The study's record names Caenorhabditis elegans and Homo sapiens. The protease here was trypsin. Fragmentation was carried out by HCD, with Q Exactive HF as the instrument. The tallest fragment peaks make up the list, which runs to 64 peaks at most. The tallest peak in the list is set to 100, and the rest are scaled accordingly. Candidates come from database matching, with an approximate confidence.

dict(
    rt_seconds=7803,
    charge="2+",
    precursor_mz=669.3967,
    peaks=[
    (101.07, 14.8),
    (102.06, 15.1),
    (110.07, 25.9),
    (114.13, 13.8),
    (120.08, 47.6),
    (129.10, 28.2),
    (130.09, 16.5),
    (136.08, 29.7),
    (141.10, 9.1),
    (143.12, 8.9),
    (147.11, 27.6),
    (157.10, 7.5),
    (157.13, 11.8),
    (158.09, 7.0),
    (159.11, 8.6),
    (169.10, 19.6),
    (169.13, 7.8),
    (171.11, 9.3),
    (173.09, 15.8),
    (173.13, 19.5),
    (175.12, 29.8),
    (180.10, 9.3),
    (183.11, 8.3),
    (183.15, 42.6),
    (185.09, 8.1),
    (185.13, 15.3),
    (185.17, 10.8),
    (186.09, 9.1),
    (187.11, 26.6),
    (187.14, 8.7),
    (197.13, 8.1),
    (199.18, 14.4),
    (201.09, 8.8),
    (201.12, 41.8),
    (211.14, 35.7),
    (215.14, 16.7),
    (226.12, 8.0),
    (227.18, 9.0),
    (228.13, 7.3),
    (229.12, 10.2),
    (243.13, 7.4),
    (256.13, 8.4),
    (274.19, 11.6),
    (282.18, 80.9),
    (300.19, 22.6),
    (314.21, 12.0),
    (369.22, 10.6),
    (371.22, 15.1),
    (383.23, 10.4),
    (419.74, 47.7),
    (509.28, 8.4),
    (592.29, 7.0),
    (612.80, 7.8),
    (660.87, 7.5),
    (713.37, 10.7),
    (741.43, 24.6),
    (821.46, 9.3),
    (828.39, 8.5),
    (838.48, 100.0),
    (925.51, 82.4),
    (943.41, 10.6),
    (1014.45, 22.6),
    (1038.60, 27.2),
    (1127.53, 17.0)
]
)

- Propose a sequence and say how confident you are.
  VSLLSPPQVLER
Conf.: 99%
Other candidates: none found

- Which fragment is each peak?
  {"175.12": "y(1)", "741.43": "y(6)", "371.22": "y(6)++", "838.48": "y(7)", "419.74": "y(7)++", "925.51": "y(8)", "1038.60": "y(9)", "187.11": "b(2)", "300.19": "b(3)", "158.09": "y(1)-NH3", "821.46": "y(7)-NH3", "169.10": "b(2)-H2O", "282.18": "b(3)-H2O", "159.11": "a(2)", "157.10": "internal SP-CO", "173.13": "internal SL-CO", "183.11": "internal SL-H2O", "185.09": "internal SP", "199.18": "internal LL-CO", "201.12": "internal SL", "215.14": "internal LE-CO", "226.12": "internal PQ", "227.18": "internal LL", "228.13": "internal QV", "243.13": "internal LE", "314.21": "internal SLL", "101.07": "immonium Q", "102.06": "immonium E"}